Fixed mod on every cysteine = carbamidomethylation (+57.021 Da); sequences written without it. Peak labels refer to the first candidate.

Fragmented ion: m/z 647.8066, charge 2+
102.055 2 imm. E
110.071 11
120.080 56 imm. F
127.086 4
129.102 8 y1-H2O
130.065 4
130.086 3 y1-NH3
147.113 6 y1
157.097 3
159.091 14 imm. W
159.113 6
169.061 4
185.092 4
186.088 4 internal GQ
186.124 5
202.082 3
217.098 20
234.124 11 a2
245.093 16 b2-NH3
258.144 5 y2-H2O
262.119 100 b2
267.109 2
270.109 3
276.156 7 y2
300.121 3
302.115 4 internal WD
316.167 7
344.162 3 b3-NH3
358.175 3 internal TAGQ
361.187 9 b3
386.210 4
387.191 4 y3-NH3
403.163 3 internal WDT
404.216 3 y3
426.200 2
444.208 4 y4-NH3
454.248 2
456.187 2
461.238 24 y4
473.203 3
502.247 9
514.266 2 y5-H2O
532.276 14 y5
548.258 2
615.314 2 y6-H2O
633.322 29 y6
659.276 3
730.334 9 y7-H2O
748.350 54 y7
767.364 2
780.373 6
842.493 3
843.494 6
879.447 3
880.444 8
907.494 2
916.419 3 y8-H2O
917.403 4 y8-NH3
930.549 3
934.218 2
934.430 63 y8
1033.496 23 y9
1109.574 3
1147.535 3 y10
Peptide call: FNVWDTAGQEK
Conf.: very strong
Elemental formula: C58H83N15O19
Bonds covered: 10 of 10
Organism: Homo sapiens
Order not fixed by the main ion series: none

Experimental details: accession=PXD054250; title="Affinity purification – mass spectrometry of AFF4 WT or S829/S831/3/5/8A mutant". Organism of origin: Homo sapiens. Sample conditions: strain: HEK293T; material: cells; treatment: insulin; dose: 100 nM; time: 30 min; extract: anti-FLAG immunoprecipitation. The digestion used trypsin. Analysis was carried out on Orbitrap Fusion Lumos. Where isotope peaks gave a fragment's charge, it was converted to its singly charged m/z.